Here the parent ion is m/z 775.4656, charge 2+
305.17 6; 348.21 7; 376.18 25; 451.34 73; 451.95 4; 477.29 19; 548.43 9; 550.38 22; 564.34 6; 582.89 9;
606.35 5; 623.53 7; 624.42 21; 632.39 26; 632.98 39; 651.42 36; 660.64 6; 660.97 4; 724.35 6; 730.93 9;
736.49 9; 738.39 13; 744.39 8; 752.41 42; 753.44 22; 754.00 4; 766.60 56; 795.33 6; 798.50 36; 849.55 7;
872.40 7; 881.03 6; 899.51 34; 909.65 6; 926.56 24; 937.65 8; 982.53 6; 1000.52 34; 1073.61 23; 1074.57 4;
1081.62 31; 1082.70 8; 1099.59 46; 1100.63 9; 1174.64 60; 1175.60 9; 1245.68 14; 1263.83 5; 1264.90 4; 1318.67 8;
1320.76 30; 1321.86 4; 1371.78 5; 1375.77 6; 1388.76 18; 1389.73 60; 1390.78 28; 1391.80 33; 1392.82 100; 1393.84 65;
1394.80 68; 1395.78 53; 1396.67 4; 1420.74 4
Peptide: [+304.2071]-ATFQFTVK[+304.2071] [confident, 99%]
Modified residues: a TMTpro tag on the N-terminus and a TMTpro tag on K8; Elemental formula: C61[13C]14H118N12[15N]4O18; Error: +0.3 ppm; Explained intensity: 49%; Measured neutral mass: 1548.917 Da
Interpreted peaks:
- y1, 451.34
- y7, 1174.64
- prec-H2O^2+, 766.60
- b7, 1099.59
- b4, 752.41
- y3, 651.42
- y4, 798.50
- b5, 899.51
- b6, 1000.52
- b7-H2O, 1081.62
- b1, 376.18
- y5, 926.56
- y6, 1073.61
- y2, 550.38
- b4 isotope, 753.44
- b3, 624.42
- b2, 477.29
- y7 isotope, 1175.60
- b7 isotope, 1100.63
- b7-H2O isotope, 1082.70
- a1, 348.21
- a4, 724.35
- b6-H2O, 982.53
- y5-NH3, 909.65
- b3-H2O, 606.35
- y6 isotope, 1074.57

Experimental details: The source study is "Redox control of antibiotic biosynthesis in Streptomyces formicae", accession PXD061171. Biological source: Streptomyces formicae. Proteins were cut into peptides with trypsin. Fragment spectra were generated by CID and measured on Orbitrap Eclipse. Fragment tolerance: 0.5 m/z.